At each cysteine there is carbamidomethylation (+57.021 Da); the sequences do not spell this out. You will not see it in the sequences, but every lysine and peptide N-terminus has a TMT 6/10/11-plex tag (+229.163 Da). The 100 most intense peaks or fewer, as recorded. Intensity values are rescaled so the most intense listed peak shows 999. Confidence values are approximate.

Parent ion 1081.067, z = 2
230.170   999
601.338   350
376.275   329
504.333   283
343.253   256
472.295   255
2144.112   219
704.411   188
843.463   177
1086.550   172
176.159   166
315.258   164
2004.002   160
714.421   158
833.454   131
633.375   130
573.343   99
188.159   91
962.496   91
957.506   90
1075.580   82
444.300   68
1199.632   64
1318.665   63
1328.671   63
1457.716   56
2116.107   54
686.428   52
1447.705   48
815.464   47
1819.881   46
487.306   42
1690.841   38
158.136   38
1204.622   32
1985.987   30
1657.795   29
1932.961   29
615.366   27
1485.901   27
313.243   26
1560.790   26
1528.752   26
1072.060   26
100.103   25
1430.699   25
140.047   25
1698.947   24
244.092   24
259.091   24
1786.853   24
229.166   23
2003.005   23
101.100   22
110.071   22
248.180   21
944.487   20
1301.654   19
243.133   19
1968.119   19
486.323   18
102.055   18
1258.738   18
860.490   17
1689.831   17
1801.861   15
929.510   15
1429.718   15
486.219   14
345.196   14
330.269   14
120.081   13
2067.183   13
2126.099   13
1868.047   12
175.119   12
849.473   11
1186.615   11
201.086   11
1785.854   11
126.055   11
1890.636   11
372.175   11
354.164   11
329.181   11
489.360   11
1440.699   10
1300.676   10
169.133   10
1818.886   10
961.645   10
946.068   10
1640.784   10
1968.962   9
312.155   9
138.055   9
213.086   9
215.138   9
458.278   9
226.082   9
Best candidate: LQ[+0.9840]ELENELEEAEQK [99%]
Modifications: deamidation on Q2; Chemical formula: C87[13C]8H155N19[15N]2O35; Source protein: Tropomyosin (NEMVEDRAFT_v1g237239, Q6S5G5); Position in protein: 127-140
Explained peaks: immonium E = 102.055 | int. EA = 201.086 | int. EL-CO = 215.138 | int. EN-H2O = 226.082 | tag ion = 230.170 | int. EL = 243.133 | int. EN = 244.092 | int. Q[+0.9840]E = 259.091 | a1 = 315.258 | b1 = 343.253 | int. Q[+0.9840]EL-H2O = 354.164 | int. Q[+0.9840]EL = 372.175 | y1 = 376.275 | a2 = 444.300 | b2 = 472.295 | int. ELEN = 486.219 | y2-H2O = 486.323 | y2-NH3 = 487.306 | y2 = 504.333 | a3 = 573.343 | b3 = 601.338 | y3-H2O = 615.366 | y3 = 633.375 | a4 = 686.428 | y4 = 704.411 | b4 = 714.421 | a5 = 815.464 | y5 = 833.454 | b5 = 843.463 | a6 = 929.510 | y6-H2O = 944.487 | b6 = 957.506 | y6 = 962.496 | p-H2O++ = 1072.060 | y7 = 1075.580 | b7 = 1086.550 | y8-H2O = 1186.615 | b8 = 1199.632 | y8 = 1204.622 | a9 = 1300.676 | y9 = 1318.665 | b9 = 1328.671 | a10 = 1429.718 | b10-NH3 = 1440.699 | y10 = 1447.705 | b10 = 1457.716 | b11 = 1528.752 | y11 = 1560.790 | b12 = 1657.795 | y12 = 1689.831 | b13 = 1785.854 | y13-NH3 = 1801.861 | y13 = 1818.886

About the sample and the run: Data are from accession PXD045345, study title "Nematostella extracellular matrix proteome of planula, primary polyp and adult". Sample organism: Nematostella vectensis. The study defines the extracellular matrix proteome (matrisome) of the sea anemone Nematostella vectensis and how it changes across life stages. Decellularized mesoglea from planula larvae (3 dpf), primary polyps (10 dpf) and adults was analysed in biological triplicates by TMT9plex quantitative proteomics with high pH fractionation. The digesting enzyme was trypsin. Note that the instrument was Q Exactive.